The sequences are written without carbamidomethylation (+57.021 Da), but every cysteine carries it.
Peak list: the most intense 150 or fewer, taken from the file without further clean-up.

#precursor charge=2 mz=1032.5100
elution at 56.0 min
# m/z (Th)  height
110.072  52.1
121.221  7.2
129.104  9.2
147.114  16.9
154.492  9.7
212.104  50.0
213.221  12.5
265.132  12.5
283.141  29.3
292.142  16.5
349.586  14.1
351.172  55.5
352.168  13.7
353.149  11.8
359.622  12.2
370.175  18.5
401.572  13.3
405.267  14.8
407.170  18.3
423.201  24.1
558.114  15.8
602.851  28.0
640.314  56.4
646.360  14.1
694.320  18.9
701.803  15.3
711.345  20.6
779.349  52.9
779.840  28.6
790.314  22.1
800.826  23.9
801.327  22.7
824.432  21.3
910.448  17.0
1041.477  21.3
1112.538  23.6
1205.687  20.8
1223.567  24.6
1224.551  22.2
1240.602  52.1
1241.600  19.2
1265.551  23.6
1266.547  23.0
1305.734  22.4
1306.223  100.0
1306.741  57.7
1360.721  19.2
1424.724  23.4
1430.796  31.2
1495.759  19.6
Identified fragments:
  147.114 y1
  351.172 y3
  910.448 y8
  1041.477 y9
  1112.538 y10
  1240.602 y11
  1424.724 y13
  1495.759 y14
  212.104 b2
  283.141 b3
  370.175 b4
  640.314 b7
  711.345 b8
  824.432 b9
  129.104 y1-H2O
  1223.567 y11-NH3
  1360.721 y13-CH4SO
  265.132 b3-H2O
  352.168 b4-H2O
  353.149 b4-NH3
  423.201 b5-H2O
  694.320 b8-NH3
  1241.600 y11 isotope
Proposed peptide: NPASAQAAIQAMNGFQIGM[+15.9949]K 0.99
Precursor mass error: +6.1 ppm; Cleavages seen: 12 of 19; Precursor neutral mass: 2063.005 Da; Order taken from the database: N1-P2, A5-Q6, N13-I17, G18-M19

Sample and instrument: The origin of the sample is Homo sapiens. The data were collected using HCD fragmentation.